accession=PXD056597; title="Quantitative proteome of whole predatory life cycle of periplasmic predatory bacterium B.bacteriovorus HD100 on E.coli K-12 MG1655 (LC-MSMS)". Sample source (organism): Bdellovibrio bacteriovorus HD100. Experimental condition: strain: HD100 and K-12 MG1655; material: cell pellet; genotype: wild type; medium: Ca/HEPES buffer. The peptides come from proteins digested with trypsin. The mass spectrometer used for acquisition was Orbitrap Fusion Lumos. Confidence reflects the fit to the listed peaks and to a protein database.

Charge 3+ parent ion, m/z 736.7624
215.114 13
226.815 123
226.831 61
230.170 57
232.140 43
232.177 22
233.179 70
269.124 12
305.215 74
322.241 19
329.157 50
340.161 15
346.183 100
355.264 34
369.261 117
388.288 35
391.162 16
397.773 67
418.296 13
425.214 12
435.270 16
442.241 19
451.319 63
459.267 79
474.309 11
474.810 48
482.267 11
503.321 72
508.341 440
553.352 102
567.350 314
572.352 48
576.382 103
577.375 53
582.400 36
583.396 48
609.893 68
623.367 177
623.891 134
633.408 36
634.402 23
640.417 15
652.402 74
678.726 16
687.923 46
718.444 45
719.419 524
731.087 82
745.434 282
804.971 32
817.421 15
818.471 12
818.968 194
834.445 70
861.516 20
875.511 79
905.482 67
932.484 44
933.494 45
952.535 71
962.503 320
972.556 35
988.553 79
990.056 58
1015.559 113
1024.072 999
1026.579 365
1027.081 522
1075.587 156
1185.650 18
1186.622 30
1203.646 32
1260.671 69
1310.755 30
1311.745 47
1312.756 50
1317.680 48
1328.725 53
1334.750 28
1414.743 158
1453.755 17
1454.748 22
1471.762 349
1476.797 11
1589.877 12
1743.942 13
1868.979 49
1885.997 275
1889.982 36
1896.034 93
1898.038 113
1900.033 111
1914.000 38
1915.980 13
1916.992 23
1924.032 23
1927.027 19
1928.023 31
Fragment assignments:
232.14: y2
346.18: y3
459.27: y4
572.35: y5
719.42: y6
834.45: y7
905.48: y8
962.50: y9
1075.59: y10
1203.65: y11
1260.67: y12
1317.68: y13
1414.74: y14
1471.76: y15
369.26: b1^2
397.77: b2^2
474.81: b4^2
503.32: b5^2
567.35: b6^2
623.89: b7^2
652.40: b8^2
687.92: b9^2
745.43: b10^2
818.97: b11^2
875.51: b12^2
215.11: y2-NH3
329.16: y3-NH3
442.24: y4-NH3
817.42: y7-NH3
1186.62: y11-NH3
1453.76: y15-H2O
1454.75: y15-NH3
731.09: prec-NH3^3
269.12: internal-GPGG
340.16: internal-PGGQ
391.16: internal-GADF
305.22: whole tag
Possible sequences: {"(+304.21)-K(+304.21)GPGGQIGADFIINGR": "almost certain, 99%"}
Mods: a TMTpro tag on the N-terminus and a TMTpro tag on K1
Chemical formula: C86[13C]14H164N24[15N]4O27
Theoretical neutral mass: 2207.2672 Da
Mass error: -0.8 ppm
Backbone bonds with an ion: 14 of 15
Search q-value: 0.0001
Neutral mass: 2207.265 Da
Residues whose order the peaks leave open: G15-R16